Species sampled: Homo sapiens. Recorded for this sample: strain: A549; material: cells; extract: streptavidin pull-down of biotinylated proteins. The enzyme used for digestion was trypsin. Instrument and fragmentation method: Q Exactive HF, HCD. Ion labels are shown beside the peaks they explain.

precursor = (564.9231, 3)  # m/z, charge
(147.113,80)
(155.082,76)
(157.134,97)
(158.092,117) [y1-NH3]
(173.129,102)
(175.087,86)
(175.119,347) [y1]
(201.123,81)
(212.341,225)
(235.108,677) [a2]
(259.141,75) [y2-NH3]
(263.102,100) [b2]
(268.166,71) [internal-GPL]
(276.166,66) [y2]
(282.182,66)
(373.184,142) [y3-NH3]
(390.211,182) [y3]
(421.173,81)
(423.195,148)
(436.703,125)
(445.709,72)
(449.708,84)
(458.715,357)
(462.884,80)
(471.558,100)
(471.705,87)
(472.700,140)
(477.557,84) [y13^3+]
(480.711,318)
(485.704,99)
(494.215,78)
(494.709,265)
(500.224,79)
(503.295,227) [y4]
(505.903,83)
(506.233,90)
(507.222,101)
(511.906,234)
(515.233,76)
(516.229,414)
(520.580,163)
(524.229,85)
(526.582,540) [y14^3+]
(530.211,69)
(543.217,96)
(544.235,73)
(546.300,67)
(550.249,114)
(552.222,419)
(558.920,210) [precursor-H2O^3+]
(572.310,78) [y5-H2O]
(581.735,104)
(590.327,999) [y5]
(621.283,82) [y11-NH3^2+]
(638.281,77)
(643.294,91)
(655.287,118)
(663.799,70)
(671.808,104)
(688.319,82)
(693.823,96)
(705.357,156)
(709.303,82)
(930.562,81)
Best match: DFTATFGPLDSLNTR with a calcium ion in place of two protons (+37.947 Da); the site is not settled [40%] / other [60%]
Observed mass: 1691.747 Da